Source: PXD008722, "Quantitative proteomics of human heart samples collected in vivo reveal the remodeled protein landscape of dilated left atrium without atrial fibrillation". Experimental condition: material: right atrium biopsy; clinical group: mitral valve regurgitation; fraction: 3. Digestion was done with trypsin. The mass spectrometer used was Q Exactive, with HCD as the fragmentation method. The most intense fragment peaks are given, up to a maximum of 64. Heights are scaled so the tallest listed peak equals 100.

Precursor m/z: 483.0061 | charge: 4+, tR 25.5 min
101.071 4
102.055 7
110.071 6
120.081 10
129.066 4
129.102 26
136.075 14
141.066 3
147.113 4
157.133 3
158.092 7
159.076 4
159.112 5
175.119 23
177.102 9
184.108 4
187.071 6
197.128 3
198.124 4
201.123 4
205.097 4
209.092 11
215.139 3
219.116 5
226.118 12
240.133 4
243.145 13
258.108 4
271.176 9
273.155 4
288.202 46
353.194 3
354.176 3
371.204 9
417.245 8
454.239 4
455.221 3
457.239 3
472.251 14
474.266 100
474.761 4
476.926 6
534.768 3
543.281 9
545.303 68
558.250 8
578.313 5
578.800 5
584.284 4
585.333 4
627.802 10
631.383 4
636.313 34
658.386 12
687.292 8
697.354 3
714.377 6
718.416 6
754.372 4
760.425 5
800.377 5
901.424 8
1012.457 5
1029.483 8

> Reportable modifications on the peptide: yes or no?
No, there is none to report.

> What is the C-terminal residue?
R = arginine.

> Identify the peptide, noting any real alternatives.
#1 NKQTLEKENADLAGELR (almost certain, 98%)

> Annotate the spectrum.
y1+ (175.119), y2+ (288.202), y3+ (417.245), y4+ (474.266), y5+ (545.303), y5++ (273.155), y6+ (658.386), b2+ (243.145), b3+ (371.204), b4+ (472.251), b5+ (585.333), b6+ (714.377), b9++ (543.281), b10++ (578.800), b11++ (636.313), y1-NH3+ (158.092), y2-NH3+ (271.176), y4-NH3+ (457.239), b2-NH3+ (226.118), b3-H2O+ (353.194), b3-NH3+ (354.176), b3-H2O++ (177.102), b4-H2O+ (454.239), b4-NH3+ (455.221), b6-NH3+ (697.354), b9-NH3++ (534.768), b11-NH3++ (627.802), int. AG (129.066), int. AD-CO (159.076), int. AD (187.071), int. TL-H2O (197.128), int. TL (215.139), int. AGE (258.108), imm(Q) (101.071), imm(E) (102.055)